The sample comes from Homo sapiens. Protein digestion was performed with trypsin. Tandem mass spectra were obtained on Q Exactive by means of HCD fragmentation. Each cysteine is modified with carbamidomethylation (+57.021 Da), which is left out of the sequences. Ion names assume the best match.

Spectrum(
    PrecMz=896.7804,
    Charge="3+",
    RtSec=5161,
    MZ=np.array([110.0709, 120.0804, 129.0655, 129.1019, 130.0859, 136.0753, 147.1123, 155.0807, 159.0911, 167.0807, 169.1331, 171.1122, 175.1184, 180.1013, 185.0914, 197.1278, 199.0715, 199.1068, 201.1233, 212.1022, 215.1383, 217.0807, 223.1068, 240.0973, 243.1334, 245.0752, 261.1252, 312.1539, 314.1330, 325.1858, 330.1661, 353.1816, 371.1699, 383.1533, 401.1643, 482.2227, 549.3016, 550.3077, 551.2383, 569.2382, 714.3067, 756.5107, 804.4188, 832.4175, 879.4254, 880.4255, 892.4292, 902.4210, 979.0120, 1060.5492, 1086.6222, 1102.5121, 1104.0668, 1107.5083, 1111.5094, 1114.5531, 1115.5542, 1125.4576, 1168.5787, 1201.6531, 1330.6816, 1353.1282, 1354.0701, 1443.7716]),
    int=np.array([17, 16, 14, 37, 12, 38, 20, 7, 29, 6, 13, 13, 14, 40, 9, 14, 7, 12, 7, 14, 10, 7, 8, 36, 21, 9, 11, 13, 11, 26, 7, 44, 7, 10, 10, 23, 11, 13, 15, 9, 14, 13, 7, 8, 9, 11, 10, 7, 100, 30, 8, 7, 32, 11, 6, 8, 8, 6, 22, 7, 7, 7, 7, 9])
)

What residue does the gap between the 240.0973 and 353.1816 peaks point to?
gap=113.0843; residue=leucine or isoleucine (L/I); residue mass=113.0841

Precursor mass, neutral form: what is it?
2687.319 Da, where the mass equals 3 times (m/z − 1.00728).

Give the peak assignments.
| m/z | ion |
|---|---|
| 147.1123 | y1 |
| 756.5107 | y6 |
| 1086.6222 | y9 |
| 1201.6531 | y10 |
| 1330.6816 | y11 |
| 1443.7716 | y12 |
| 979.0120 | y17++ |
| 1060.5492 | y18++ |
| 1104.0668 | y19++ |
| 1168.5787 | y20++ |
| 240.0973 | b2 |
| 353.1816 | b3 |
| 482.2227 | b4 |
| 129.1019 | y1-H2O |
| 130.0859 | y1-NH3 |
| 551.2383 | b5-H2O |
| 714.3067 | b6-H2O |
| 212.1022 | a2 |
| 325.1858 | a3 |
| 171.1122 | int(PT-CO) |
| 199.0715 | int(ES-H2O) |
| 199.1068 | int(PT) |
| 201.1233 | int(SI) |
| 215.1383 | int(IE-CO) |
| 217.0807 | int(ES) |
| 243.1334 | int(IE) |
| 245.0752 | int(ED) |
| 312.1539 | int(IES-H2O) |
| 314.1330 | int(PTD) |
| 330.1661 | int(IES) |
| 401.1643 | int(PTDS) |
| 136.0753 | immonium Y |

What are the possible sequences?
1. [-17.0265]-QQIESYPTDSILEDQSDQRVIIK - 99%